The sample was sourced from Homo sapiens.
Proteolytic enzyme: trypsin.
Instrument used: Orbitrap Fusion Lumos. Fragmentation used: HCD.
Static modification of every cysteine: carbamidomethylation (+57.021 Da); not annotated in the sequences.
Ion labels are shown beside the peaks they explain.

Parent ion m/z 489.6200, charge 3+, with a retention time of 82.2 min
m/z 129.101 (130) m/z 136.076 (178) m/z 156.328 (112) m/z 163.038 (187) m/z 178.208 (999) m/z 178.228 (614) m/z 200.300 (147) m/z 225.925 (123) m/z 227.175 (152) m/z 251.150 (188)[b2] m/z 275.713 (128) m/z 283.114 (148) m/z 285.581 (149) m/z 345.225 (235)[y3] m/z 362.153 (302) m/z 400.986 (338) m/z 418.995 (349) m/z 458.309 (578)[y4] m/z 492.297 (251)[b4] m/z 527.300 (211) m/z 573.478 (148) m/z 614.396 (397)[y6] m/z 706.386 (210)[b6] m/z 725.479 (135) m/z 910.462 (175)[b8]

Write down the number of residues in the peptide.
It contains 13 residues.

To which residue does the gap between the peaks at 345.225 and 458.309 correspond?
The spacing comes out at 113.084. That corresponds to leucine or isoleucine (L/I), residue mass 113.084.

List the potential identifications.
HLIQVDFGVLAVR (confident, 99%)

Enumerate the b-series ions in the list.
b2, b4, b6 and b8.

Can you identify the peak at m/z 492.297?
At m/z 492.297: b4, corresponding to the first 4 residues (HLIQ), charge 1+.

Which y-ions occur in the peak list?
y3, y4 and y6.